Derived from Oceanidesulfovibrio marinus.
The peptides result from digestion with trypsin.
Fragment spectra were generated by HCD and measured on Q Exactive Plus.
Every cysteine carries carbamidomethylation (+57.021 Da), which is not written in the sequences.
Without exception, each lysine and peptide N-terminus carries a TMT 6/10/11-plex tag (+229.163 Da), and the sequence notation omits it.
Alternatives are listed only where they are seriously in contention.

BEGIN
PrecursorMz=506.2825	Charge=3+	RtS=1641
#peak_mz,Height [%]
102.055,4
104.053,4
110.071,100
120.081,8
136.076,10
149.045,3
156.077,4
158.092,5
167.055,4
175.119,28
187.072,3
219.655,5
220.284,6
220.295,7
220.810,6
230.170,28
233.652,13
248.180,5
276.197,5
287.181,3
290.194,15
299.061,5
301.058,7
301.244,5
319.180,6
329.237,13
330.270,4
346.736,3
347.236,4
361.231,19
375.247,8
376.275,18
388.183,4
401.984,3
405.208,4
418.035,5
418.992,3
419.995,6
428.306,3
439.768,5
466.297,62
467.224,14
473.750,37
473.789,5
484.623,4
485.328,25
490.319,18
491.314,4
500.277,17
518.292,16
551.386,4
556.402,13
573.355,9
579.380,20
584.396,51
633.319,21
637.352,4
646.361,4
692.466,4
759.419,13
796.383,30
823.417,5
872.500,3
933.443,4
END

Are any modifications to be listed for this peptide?
No.

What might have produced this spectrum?
VVGVHYDITER
Chance of being right: 99%

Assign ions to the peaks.
102.055 (imm. E); 110.071 (imm. H); 136.076 (imm. Y); 158.092 (y(1)-NH3); 175.119 (y(1)); 230.170 (tag ion); 301.244 (a(1)); 329.237 (b(1)); 361.231 (b(5)²⁺); 388.183 (y(3)-NH3); 405.208 (y(3)); 428.306 (b(2)); 467.224 (y(7)²⁺); 485.328 (b(3)); 500.277 (b(7)²⁺); 518.292 (y(4)); 556.402 (a(4)); 584.396 (b(4)); 633.319 (y(5)); 796.383 (y(6)); 933.443 (y(7))
Probable second peptide in the scan: VHILGEM(+15.99)NK, 3+, precursor 505.63. Ions: 376.275 (y(1)); 466.297 (b(2)); 490.319 (y(2)); 579.380 (b(3)); 637.352 (y(3)); 692.466 (b(4)); 823.417 (y(5))